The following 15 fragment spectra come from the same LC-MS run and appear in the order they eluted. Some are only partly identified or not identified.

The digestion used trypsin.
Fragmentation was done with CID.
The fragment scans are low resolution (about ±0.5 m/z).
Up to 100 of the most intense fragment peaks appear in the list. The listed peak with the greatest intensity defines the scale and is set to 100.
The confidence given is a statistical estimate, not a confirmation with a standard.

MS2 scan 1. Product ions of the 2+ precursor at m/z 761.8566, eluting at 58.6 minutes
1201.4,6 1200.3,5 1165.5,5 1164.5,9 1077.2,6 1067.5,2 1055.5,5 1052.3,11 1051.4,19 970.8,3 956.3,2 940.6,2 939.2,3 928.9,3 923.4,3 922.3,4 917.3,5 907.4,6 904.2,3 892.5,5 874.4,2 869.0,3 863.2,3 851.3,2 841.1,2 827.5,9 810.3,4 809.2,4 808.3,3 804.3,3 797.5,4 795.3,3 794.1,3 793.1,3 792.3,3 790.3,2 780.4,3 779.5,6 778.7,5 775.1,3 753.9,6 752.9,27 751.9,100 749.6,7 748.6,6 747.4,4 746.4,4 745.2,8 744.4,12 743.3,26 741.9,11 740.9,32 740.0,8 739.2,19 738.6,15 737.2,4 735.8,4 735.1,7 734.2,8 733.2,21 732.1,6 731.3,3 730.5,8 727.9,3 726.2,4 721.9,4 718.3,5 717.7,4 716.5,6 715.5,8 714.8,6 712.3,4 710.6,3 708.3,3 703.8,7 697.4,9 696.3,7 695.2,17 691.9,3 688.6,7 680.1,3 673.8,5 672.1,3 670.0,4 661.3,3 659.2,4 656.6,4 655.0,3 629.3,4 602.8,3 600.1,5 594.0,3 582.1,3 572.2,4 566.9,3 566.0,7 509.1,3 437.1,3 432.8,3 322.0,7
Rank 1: AGTQIEN(+0.98)IEEDFR
P(correct): 0.20
Not ruled out: AGTQIENIEEDFR at M+1 (prob. 0.15); AGTQ(+0.98)IENIEEDFR (prob. 0.05); none of these (prob. 0.60)
Labelled peaks (first sequence):
y2	322.0
y3	437.1
b6	600.1
y5	695.2
y5 isotope	696.3
y6-H2O	790.3
y6	808.3
b11	1201.4

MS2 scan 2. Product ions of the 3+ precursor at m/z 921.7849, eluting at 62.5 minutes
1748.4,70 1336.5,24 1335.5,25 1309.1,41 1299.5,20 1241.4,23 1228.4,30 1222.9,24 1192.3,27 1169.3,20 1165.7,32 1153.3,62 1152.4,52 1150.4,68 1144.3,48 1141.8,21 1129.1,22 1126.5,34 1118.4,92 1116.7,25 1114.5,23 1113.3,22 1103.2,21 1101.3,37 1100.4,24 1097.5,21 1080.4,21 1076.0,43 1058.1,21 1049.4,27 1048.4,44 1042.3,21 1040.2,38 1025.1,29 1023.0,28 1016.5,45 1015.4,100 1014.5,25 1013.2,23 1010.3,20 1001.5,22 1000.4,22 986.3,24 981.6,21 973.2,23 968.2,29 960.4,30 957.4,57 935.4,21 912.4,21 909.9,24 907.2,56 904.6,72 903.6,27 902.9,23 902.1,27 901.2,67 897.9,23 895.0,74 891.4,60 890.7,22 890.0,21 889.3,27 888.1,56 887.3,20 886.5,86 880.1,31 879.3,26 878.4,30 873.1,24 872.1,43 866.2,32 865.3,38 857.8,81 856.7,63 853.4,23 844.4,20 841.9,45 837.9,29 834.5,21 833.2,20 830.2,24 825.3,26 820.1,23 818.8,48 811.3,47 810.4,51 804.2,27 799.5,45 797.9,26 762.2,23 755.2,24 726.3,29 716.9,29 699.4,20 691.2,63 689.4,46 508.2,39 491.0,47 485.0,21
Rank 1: ELEEISERLEEAGGATSAQ(+0.98)IEMNKK
P(correct): 0.90
Not ruled out: none in contention
Labelled peaks:
y21^3	755.2
b7	830.2
y16^2	833.2
b16^2	857.8
y7	891.4
b8	986.3
b19^2	1001.5
b20^2	1058.1
y10	1150.4
b24^2	1309.1
y13	1335.5
y13 isotope	1336.5

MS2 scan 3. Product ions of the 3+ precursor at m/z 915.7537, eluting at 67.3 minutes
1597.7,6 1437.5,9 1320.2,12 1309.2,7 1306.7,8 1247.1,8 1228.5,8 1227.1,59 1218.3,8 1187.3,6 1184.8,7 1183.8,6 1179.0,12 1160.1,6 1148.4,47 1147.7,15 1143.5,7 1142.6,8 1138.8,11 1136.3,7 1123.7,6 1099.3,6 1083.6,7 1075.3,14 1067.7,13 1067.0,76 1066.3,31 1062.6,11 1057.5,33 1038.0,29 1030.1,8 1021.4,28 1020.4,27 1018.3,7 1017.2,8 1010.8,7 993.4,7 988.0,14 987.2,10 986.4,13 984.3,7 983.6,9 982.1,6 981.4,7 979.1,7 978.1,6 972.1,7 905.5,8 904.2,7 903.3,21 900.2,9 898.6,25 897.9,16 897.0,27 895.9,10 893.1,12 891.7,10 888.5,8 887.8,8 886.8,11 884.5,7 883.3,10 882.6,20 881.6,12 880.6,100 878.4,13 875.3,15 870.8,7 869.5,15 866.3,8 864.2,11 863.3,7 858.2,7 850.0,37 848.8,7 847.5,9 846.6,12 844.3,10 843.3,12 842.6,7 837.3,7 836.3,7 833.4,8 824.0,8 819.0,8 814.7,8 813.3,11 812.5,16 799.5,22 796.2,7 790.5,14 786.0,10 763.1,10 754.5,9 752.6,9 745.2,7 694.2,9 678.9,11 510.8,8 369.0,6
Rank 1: YESAYGTQFTPC(+57.02)QLLLDHANN(+0.98)SSK
P(correct): 0.45
Not ruled out: YESAYGTQFTPC(+57.02)QLLLDHAN(+0.98)NSSK (prob. 0.45)
Too few site-determining ions to place the modification firmly.
Labelled peaks (first sequence):
b12-H2O^2	694.2
y14-H2O^2	790.5
y14^2	799.5
b14^2	824.0
y15^2	850.0
b15^2	880.6
b8-NH3	883.3
b8-NH3 isotope	884.5
y9	986.4
y18^2	1038.0
y19-H2O^2	1057.5
y19^2	1067.0
b10 or y20^2	1148.4
y21^2	1183.8
y22^2	1227.1
b11-NH3	1228.5
y14	1597.7

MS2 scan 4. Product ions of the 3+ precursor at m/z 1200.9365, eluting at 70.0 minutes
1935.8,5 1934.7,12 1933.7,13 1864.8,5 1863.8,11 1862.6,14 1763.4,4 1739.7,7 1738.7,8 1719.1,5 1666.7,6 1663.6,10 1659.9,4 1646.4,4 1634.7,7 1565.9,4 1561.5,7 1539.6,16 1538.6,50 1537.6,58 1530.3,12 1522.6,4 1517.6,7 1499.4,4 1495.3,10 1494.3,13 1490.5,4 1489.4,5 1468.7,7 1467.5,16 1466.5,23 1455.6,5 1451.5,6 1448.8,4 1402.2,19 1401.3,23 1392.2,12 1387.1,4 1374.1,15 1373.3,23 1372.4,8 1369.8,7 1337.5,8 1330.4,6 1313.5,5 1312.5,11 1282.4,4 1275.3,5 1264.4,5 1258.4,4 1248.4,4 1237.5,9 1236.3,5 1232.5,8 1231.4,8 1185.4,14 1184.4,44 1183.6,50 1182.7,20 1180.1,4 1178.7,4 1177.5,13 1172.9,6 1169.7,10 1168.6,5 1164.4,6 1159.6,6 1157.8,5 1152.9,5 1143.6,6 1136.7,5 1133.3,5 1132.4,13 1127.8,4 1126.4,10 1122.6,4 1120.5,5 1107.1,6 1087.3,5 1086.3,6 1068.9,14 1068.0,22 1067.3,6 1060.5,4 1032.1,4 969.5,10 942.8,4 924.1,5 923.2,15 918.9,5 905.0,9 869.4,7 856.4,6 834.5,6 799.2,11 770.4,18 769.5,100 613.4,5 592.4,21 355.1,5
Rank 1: VSAVNAAGEGPPGETEPVTVAEPQEPPTVELDVSVK at M+1
P(correct): 0.85
Not ruled out: none of these (prob. 0.15)
Labelled peaks:
y11^2	592.4
b7	613.4
y14^2	769.5
b9	799.2
b10	856.4
y16^2	869.4
y17^2	918.9
y18^2	969.5
y20^2	1068.0
y21^2	1132.4
y22^2	1182.7
y11	1183.6
y11 isotope	1184.4
b14	1236.3
y12	1312.5
y12 isotope	1313.5
b15	1337.5
y26^2	1372.4
y27-H2O^2	1392.2
y27^2	1401.3
b16	1466.5
b16 isotope	1467.5
y29^2	1494.3
y14	1537.6
y14 isotope	1538.6
y15	1666.7
b20	1862.6
b20 isotope	1863.8
b21	1933.7
b21 isotope	1934.7

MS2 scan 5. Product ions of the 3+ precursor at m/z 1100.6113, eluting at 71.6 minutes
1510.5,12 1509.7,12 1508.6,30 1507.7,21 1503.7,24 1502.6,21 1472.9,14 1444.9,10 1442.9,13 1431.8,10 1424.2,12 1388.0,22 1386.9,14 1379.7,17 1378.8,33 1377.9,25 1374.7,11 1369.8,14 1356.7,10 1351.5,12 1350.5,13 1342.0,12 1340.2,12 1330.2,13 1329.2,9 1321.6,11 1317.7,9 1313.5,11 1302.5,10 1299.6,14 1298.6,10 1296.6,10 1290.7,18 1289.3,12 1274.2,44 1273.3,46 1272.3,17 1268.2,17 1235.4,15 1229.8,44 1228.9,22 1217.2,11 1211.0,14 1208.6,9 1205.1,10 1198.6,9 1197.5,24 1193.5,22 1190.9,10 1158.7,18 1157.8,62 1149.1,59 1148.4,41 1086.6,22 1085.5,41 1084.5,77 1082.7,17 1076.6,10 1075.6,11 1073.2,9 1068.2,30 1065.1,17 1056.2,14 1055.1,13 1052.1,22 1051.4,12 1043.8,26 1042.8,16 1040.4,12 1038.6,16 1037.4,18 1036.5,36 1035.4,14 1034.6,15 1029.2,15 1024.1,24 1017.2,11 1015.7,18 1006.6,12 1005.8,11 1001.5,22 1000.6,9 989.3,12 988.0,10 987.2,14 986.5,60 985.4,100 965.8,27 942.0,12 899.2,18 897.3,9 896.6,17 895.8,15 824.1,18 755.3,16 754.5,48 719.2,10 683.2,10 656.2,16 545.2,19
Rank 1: SVPAVTSLSPPKAPVAPSNEATIVPTEIPTSLK at M+1
P(correct): 0.65
Not ruled out: SVPAVTSLSPPKAPVAPSN(+0.98)EATIVPTEIPTSLK (prob. 0.20); none of these (prob. 0.15)
The extra dalton could be deamidation or an isotope peak.
Labelled peaks (first sequence):
y5	545.2
y17^2	899.2
y9	985.4
y9 isotope	986.5
b11	1036.5
b11 isotope	1037.4
b22^2	1051.4
y21^2	1068.2
y10	1084.5
y10 isotope	1085.5
b24^2	1157.8
y12	1298.6
y26^2	1329.2
y13	1369.8
b28^2	1377.9
b15	1431.8
y29^2	1472.9
b16	1502.6
b16 isotope	1503.7
y30^2	1508.6

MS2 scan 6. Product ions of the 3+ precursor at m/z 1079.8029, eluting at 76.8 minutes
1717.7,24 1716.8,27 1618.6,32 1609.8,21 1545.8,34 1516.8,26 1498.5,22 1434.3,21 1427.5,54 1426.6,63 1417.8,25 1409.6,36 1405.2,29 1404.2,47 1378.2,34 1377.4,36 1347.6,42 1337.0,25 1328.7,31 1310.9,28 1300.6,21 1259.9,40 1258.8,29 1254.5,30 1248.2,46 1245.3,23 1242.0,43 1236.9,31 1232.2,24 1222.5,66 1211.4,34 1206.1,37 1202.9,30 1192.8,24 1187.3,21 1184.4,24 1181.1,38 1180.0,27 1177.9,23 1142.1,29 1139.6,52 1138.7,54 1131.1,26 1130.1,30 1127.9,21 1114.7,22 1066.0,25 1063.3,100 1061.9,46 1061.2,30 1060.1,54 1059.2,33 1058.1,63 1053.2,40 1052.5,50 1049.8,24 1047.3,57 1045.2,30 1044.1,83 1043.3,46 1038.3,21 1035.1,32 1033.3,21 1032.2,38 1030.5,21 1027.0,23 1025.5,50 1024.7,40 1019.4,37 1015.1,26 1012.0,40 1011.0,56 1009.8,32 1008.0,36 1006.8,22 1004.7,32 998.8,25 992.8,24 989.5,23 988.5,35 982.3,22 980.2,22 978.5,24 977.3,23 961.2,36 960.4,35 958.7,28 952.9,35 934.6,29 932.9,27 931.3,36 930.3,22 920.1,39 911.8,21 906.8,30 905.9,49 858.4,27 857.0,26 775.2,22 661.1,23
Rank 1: GC(+57.02)NIKGEDDSWDFGTGAGFYVNATEDPWK at M+1
P(correct): 0.85
Not ruled out: none of these (prob. 0.15)
Labelled peaks:
y6	775.2
y16^2	857.0
b17^2	905.9
y17^2	930.3
b18^2	934.6
y8	960.4
b19^2	1008.0
y10	1222.5
b12	1377.4
b26^2	1404.2
y12	1426.6
y12 isotope	1427.5
b28^2	1545.8

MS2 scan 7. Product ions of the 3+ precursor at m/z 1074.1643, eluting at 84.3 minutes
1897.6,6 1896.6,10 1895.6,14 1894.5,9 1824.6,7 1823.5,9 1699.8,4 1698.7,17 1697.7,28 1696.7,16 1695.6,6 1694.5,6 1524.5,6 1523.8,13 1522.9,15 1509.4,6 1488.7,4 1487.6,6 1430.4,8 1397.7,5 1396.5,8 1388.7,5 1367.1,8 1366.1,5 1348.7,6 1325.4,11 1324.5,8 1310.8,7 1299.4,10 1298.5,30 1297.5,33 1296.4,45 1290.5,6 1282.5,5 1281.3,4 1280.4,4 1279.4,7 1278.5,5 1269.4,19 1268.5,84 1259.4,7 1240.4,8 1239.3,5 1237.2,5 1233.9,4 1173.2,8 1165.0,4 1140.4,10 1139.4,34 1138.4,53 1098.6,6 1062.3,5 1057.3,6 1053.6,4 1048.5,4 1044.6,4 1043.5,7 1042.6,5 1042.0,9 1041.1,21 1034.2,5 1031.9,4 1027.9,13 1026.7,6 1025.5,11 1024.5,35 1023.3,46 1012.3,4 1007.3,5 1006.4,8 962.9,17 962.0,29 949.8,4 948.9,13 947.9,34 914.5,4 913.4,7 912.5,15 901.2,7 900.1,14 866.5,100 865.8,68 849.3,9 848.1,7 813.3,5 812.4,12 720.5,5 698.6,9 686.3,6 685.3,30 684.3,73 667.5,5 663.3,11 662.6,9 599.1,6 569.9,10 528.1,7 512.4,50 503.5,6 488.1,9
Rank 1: ALGALVDNCAPGLCPDWEAWDPNQPVQNAR
P(correct): 0.90
Not ruled out: none in contention
Labelled peaks:
y4	488.1
y9^2	512.4
y10^2	569.9
y11^2	662.6
y6	684.3
y6 isotope	685.3
b15^2 or y12^2	698.6
y7	812.4
y7 isotope	813.3
b17^2	849.3
y16^2	962.0
y9-NH3	1006.4
y9	1023.3
y9 isotope	1024.5
y19^2	1098.6
y10	1138.4
y10 isotope	1139.4
y22^2	1233.9
y11	1324.5
b26^2	1367.1
y13	1524.5
b17	1696.7

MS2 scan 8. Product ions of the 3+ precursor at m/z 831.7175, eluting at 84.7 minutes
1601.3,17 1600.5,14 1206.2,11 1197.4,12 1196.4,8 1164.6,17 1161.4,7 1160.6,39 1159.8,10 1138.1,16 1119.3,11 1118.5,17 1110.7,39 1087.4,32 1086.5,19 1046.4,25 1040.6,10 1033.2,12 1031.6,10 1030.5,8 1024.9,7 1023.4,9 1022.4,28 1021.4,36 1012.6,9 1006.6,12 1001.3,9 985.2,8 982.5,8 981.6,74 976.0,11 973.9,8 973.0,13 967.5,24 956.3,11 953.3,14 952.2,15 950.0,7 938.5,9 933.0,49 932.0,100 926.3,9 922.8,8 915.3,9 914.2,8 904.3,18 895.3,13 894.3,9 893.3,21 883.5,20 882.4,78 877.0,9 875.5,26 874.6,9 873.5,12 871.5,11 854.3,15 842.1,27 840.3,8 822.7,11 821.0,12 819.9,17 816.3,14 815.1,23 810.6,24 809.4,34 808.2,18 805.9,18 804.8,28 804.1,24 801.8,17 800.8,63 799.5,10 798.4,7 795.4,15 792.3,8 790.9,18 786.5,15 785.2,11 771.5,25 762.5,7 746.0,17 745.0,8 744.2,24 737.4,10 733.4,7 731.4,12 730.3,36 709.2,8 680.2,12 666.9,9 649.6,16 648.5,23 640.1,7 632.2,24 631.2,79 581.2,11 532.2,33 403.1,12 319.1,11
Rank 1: C(+39.99)SAEEALAHPFFQEYVVEEVR
P(correct): 0.70
Not ruled out: none of these (prob. 0.30)
Labelled peaks:
y3	403.1
y4	532.2
y5	631.2
y5 isotope	632.2
y10-H2O^2	640.1
y6	730.3
y6 isotope	731.4
b7	744.2
b7 isotope	745.0
y12^2	771.5
b14^2	800.8
b8	815.1
y13^2	840.3
y14^2	875.5
b15^2	882.4
y7	893.3
y7 isotope	894.3
y15^2 or b16^2	932.0
b9	952.2
y16^2	967.5
b17^2	981.6
y8	1022.4
y8 isotope	1023.4
y18-H2O^2	1087.4
b19^2	1110.7
b11	1196.4

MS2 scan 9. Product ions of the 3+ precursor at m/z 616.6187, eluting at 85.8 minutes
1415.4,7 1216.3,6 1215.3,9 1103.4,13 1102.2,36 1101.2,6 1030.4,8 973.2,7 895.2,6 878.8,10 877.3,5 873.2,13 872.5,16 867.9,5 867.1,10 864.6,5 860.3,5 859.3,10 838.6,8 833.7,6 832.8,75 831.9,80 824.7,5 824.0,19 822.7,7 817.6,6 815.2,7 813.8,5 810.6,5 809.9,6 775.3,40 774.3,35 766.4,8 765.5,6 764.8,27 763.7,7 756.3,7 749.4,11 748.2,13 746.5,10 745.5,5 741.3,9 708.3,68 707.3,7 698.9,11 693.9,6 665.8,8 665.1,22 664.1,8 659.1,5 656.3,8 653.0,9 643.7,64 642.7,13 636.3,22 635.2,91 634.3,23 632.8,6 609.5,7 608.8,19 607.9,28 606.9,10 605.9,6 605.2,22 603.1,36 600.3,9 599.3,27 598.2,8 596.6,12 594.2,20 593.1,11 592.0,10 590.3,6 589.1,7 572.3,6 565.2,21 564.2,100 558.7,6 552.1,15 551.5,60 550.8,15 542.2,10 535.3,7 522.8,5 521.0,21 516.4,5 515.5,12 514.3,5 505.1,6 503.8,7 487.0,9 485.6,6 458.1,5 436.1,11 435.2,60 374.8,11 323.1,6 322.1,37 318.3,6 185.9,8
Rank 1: NADGYIDAEELAEIFR with a sodium ion in place of a proton (+21.982 Da); the site is not settled
P(correct): 0.90
Not ruled out: none in contention
Labelled peaks:
b2	185.9
y5^2	318.3
y2	322.1
y6^2	374.8
y3	435.2
y3 isotope	436.1
b5	521.0
b10^2 or y9^2	550.8
y4	564.2
y4 isotope	565.2
b11-H2O^2	598.2
y10^2	607.9
b6	634.3
y5	635.2
y5 isotope	636.3
b12^2	642.7
b13^2	707.3
y6	748.2
b14^2	763.7
y13^2	774.3
y14^2	831.9
y7-H2O or y15-NH3^2	859.3
y7	877.3

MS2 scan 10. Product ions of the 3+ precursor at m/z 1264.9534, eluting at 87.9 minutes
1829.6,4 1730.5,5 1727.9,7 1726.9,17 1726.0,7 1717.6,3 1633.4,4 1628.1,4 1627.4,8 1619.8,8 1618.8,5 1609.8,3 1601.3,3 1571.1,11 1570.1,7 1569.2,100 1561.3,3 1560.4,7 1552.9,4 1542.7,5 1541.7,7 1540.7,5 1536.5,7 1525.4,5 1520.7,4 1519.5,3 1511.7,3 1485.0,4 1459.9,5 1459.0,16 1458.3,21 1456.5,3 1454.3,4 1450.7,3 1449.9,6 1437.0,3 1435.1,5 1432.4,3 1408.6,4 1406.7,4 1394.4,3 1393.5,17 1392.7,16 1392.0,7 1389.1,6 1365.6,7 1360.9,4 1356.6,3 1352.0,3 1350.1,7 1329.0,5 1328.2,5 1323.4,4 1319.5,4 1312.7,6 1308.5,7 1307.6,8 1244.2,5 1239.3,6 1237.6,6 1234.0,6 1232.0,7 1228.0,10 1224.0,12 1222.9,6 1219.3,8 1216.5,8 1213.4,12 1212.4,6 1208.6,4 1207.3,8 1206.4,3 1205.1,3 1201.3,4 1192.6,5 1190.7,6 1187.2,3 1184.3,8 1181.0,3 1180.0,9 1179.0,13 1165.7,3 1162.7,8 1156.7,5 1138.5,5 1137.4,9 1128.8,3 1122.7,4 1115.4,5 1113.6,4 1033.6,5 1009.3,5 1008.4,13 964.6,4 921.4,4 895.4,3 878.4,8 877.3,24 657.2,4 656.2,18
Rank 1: KAEEVVPPAMYQFSQYVC(+57.02)QQTGLEMPQLPTPPK at M+1
P(correct): 0.65
Not ruled out: KAEEVVPPAMYQ(+0.98)FSQYVC(+57.02)QQTGLEMPQLPTPPK (prob. 0.05); KAEEVVPPAMYQFSQ(+0.98)YVC(+57.02)QQTGLEMPQLPTPPK (prob. 0.05); none of these (prob. 0.25)
Labelled peaks (first sequence):
b6	656.2
b6 isotope	657.2
y8	877.3
y8 isotope	878.4
b9	921.4
y9	1008.4
y9 isotope	1009.3
y10	1137.4
y10 isotope	1138.5
y21-NH3^2 or y21-H2O^2	1216.5
y12	1307.6
y12 isotope	1308.5
b24^2	1392.7
y13	1408.6
b25^2	1458.3
y27^2	1569.2
b27^2	1571.1
b28^2	1627.4

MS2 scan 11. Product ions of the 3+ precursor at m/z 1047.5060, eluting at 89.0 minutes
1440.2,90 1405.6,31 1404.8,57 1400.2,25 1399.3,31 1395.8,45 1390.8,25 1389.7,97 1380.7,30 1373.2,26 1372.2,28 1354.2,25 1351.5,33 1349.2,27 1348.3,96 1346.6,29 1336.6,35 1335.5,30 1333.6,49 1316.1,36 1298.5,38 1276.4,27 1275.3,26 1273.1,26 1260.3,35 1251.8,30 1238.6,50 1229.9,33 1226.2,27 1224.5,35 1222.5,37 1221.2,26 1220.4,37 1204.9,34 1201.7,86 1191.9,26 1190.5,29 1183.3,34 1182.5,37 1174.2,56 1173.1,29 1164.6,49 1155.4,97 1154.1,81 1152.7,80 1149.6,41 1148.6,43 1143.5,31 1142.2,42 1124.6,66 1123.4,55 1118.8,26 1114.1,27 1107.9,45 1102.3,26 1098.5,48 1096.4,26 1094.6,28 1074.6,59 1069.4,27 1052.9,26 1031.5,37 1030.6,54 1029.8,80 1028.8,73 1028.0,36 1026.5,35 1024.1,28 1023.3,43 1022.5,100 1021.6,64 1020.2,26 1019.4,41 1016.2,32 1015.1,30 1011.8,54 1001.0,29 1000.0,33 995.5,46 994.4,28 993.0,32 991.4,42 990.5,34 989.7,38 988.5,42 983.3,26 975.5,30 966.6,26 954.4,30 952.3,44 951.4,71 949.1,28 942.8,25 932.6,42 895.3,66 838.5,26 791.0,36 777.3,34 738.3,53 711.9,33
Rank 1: YWVNTLSSSSLLTN(+0.98)ADYTTGQVFDLSEK
P(correct): 0.60
Not ruled out: YWVNTLSSSSLLTNADYTTGQ(+0.98)VFDLSEK (prob. 0.15); YWVNTLSSSSLLTNADYTTGQVFDLSEK at M+1 (prob. 0.05); none of these (prob. 0.20)
Labelled peaks (first sequence):
y6	738.3
b6	777.3
y16^2	895.3
b8	951.4
b8 isotope	952.3
y9	1022.5
y9 isotope	1023.3
y10	1123.4
b21^2	1152.7
y22^2	1182.5
y11	1224.5
b11	1238.6
y25^2	1346.6
b25^2	1389.7

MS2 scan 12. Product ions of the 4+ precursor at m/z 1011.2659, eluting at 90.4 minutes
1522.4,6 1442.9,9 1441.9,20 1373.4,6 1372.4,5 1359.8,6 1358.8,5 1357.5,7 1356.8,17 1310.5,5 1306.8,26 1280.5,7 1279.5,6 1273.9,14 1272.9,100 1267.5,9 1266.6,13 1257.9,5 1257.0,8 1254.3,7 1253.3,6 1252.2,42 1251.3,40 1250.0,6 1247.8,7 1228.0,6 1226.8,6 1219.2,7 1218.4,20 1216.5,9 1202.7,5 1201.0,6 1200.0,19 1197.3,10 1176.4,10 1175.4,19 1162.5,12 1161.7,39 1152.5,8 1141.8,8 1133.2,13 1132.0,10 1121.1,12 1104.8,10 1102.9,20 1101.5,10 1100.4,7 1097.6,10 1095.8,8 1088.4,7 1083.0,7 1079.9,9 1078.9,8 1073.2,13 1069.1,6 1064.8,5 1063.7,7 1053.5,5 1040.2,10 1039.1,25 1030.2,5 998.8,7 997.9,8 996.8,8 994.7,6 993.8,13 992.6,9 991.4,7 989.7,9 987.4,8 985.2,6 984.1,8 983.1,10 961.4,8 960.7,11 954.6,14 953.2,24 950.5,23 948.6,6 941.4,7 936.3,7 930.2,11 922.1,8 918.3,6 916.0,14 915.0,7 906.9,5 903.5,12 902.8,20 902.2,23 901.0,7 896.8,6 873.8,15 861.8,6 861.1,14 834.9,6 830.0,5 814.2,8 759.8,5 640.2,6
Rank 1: LLYECNPVAYIIEQAGGMATTGTQPVLDVKPESIHQR
P(correct): 0.90
Not ruled out: none in contention
Labelled peaks:
y17^2	953.2
y19^2	1039.1
y20^2	1104.8
y21^2	1133.2
y22^2	1161.7
y23^2	1197.3
y24-H2O^2	1252.2
y35^3	1272.9
b11	1279.5

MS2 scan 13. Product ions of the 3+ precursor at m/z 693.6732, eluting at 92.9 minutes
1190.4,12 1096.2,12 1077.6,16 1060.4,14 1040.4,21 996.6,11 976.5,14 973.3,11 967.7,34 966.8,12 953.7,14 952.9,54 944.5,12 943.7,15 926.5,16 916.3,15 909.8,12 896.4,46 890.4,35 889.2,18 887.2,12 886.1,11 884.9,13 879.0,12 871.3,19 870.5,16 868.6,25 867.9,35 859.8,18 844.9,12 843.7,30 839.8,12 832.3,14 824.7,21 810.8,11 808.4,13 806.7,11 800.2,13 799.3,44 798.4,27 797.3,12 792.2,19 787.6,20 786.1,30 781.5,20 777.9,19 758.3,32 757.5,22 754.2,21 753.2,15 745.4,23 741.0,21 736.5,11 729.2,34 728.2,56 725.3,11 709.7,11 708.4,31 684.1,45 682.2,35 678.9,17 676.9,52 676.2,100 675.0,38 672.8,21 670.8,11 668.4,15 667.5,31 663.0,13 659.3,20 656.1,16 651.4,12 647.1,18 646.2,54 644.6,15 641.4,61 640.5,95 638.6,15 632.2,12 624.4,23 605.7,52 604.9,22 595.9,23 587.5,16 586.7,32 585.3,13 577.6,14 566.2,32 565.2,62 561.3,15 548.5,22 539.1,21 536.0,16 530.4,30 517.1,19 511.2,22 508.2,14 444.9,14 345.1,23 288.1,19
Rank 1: C(+57.02)FLDSMATLGLAAYGYGIR
P(correct): 0.90
Not ruled out: none in contention
Labelled peaks:
y2	288.1
y3	345.1
y4	508.2
b4	536.0
y5	565.2
b11^2	605.7
b12^2	640.5
b13^2	676.2
y6	728.2
y6 isotope	729.2
b6	754.2
b14^2	758.3
y7	799.3
y7 isotope	800.2
b16^2	867.9
y8	870.5
b17^2	896.4
b18^2	952.9
y10	1040.4
b10	1096.2

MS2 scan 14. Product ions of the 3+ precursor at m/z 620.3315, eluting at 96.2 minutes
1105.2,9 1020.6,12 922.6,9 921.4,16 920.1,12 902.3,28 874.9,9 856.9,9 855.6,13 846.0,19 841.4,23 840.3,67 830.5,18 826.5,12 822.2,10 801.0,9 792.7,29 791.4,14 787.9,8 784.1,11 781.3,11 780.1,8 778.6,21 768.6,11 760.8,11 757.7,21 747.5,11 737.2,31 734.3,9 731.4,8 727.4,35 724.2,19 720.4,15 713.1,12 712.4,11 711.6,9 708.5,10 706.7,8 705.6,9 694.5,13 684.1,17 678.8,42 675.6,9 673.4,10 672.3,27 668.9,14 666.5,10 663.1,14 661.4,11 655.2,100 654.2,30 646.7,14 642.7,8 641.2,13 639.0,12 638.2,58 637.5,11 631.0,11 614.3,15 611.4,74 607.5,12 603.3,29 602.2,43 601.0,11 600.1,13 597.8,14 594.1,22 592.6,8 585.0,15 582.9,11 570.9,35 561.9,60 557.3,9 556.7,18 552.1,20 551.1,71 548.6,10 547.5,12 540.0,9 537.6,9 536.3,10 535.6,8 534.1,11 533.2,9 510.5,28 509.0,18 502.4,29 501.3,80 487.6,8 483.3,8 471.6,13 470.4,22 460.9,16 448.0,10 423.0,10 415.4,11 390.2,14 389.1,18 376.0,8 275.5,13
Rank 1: FQIPSVFTVCVSYLQK
P(correct): 0.99
Not ruled out: none in contention
Labelled peaks:
b3	389.1
y8^2	470.4
b9-H2O^2	501.3
y4-H2O	533.2
y4	551.1
y4 isotope	552.1
b10^2	561.9
b11-H2O^2	602.2
b11^2	611.4
y5	638.2
b6-H2O	654.2
b12^2 or b6-NH3	655.2
b6	672.3
b6 isotope	673.4
b13-H2O^2	727.4
y6	737.2
y7	840.3
y7 isotope	841.4

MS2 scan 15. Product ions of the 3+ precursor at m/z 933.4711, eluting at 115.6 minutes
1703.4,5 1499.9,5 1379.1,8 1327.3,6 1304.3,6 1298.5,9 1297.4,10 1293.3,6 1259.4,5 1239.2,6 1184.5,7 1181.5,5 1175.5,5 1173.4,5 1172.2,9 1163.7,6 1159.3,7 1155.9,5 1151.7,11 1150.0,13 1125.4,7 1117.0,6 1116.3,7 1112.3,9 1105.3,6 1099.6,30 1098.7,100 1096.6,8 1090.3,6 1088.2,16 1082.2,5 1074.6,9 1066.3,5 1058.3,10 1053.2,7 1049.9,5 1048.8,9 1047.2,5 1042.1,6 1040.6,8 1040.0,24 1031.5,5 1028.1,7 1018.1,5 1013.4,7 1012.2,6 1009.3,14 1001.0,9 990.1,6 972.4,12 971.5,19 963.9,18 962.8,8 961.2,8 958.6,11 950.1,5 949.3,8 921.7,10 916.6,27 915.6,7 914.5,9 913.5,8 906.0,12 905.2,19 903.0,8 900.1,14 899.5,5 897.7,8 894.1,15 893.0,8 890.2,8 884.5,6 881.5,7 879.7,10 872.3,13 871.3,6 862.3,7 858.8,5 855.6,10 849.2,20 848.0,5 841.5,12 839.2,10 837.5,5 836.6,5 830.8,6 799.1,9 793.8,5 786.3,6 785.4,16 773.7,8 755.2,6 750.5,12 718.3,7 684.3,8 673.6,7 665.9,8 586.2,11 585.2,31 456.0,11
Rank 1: VFQSNAN(+0.98)YAENFIQSIVSTVEPALR
P(correct): 0.35
Not ruled out: VFQSN(+0.98)ANYAENFIQSIVSTVEPALR (prob. 0.25); VFQ(+0.98)SNANYAENFIQSIVSTVEPALR (prob. 0.15); VFQSNANYAEN(+0.98)FIQSIVSTVEPALR (prob. 0.05); none of these (prob. 0.20)
Too few site-determining ions to place the modification firmly.
Labelled peaks (first sequence):
y5	585.2
y5 isotope	586.2
y6	684.3
b13^2	750.5
y7	785.4
y7 isotope	786.3
y15^2	837.5
y8	872.3
b16^2	914.5
b17^2	963.9
y9	971.5
y9 isotope	972.4
b19^2	1058.3
b20-H2O^2	1098.7
y20^2	1112.3
b10	1125.4
b21^2	1172.2